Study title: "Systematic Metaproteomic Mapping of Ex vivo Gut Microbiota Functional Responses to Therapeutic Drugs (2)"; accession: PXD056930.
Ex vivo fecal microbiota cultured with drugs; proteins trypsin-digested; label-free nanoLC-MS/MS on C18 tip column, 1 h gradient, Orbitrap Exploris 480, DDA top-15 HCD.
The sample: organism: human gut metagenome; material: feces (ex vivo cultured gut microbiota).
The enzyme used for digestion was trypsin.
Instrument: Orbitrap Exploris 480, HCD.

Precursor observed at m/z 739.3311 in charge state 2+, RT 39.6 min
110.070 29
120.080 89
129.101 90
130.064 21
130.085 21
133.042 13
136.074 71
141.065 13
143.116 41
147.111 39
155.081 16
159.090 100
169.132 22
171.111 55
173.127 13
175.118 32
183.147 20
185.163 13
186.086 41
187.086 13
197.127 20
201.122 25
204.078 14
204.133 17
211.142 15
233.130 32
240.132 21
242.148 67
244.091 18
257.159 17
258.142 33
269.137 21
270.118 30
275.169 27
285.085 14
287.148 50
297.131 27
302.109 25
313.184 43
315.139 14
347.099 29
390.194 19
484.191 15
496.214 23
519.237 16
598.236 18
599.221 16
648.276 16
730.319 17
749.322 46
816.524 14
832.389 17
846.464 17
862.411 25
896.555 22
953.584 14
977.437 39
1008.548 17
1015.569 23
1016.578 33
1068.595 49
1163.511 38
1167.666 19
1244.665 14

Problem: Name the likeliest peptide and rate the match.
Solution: QWWDITEEDQK
P(correct): 0.99

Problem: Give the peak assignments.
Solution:
  129.101 y1-18
  130.085 y1-17
  147.111 y1
  159.090 imm W
  257.159 y2-18
  258.142 y2-17
  275.169 y2
  287.148 a2
  297.131 b2-18
  315.139 b2
  390.194 y3
  484.191 b3-17
  519.237 y4
  598.236 b4-18
  599.221 b4-17
  648.276 y5
  730.319 p-18^2
  749.322 y6
  862.411 y7
  977.437 y8
  1163.511 y9

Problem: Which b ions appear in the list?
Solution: b2.

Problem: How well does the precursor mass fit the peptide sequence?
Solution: The expected m/z is 739.3333, making the error -3.0 ppm.

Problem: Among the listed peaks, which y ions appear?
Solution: y1, y2, y3, y4, y5, y6, y7, y8 and y9.